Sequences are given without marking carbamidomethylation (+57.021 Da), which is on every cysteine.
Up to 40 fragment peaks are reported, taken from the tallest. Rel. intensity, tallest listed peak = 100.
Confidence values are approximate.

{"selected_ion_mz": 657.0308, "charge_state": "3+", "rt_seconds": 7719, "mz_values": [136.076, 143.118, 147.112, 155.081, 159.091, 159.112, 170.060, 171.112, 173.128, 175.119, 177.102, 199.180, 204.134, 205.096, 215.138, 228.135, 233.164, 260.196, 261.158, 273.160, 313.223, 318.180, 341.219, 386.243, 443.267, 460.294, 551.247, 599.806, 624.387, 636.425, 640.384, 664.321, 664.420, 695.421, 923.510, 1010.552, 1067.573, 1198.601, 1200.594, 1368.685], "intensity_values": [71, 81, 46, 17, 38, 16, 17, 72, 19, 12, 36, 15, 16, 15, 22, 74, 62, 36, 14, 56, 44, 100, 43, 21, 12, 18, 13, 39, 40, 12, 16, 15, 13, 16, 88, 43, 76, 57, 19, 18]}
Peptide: IGFLGLGIMGSPMAHNLLK, confident, 99%
Modified residues: none
Elemental formula: C90H149N23O22S2
Error: +0.8 ppm
Backbone bonds with an ion: 10 of 18
Matched peaks: 147.112 (y1 +K), 260.196 (y2 +L), 624.387 (y5 +HNL), 695.421 (y6 +A), 923.510 (y8 +PM), 1010.552 (y9 +S), 1067.573 (y10 +G), 1198.601 (y11 +M), 599.806 (y11++), 171.112 (b2 +IG), 318.180 (b3 +F), 640.384 (b7-H2O), 143.118 (a2), 177.102 (internal-GF-CO), 205.096 (internal-GF), 228.135 (internal-NL), 233.164 (internal-FL-CO), 261.158 (internal-FL), 341.219 (internal-NLL), 664.321 (internal-PMAHNL)

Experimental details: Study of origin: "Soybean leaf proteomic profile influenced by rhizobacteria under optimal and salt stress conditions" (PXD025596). The specimen is from Glycine max. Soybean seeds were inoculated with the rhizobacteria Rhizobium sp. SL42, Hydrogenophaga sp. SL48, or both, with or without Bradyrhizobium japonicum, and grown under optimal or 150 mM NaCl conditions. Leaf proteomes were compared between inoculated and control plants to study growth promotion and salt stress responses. Conditions of this sample: material: leaf; setting: growth chamber, vermiculite; time: 28 days after planting. Enzyme: trypsin. Spectra were acquired on Q Exactive HF.